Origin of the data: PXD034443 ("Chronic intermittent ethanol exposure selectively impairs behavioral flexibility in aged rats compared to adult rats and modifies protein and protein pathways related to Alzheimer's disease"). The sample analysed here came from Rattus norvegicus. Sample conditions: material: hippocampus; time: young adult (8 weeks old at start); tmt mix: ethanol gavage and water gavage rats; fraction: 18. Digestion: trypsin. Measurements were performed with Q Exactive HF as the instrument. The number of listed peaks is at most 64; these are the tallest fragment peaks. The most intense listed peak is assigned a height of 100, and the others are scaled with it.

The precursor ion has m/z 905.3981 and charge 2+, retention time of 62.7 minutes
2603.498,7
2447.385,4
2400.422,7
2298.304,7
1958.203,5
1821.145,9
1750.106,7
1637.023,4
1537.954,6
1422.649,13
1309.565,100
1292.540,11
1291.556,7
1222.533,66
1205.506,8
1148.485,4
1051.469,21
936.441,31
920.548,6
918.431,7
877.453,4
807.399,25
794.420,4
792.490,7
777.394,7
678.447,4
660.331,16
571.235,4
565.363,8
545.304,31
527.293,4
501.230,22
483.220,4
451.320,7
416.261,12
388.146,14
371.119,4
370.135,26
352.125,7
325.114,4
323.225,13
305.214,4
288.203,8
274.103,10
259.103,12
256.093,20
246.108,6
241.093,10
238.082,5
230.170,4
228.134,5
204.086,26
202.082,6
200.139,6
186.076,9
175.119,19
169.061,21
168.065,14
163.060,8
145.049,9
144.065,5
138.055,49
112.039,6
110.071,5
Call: (ac)-SGSNLSGNDEFDEQLR (0.99)
Modifications: acetylation on the N-terminus; Calculated mass: 1808.7813 Da; Cleavages seen: 12 of 15; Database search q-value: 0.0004; Protein: 17S U2 SnRNP complex component HTATSF1 (Htatsf1, A6KSQ2); Location: 2-17; Species: Rattus norvegicus; Observed mass: 1808.782 Da; Order not shown by the fragments: S1-S3, G7-N8
Assigned peaks:
b2-H2O 169.061
y1 175.119
internal NL-CO 200.139
internal SN 202.082
internal NL 228.134
internal GSN-H2O 241.093
a3 246.108
b3-H2O 256.093
internal GSN 259.103
b3 274.103
y2 288.203
b4-H2O 370.135
b4-NH3 371.119
b4 388.146
y3 416.261
b5-H2O 483.220
b5 501.230
y4-H2O 527.293
y4 545.304
b6-NH3 571.235
y5 660.331
y6 807.399
y7-H2O 918.431
y7 936.441
y8 1051.469
y9-NH3 1148.485
y10-NH3 1205.506
y10 1222.533
y11-H2O 1291.556
y11-NH3 1292.540
y11 1309.565
y12 1422.649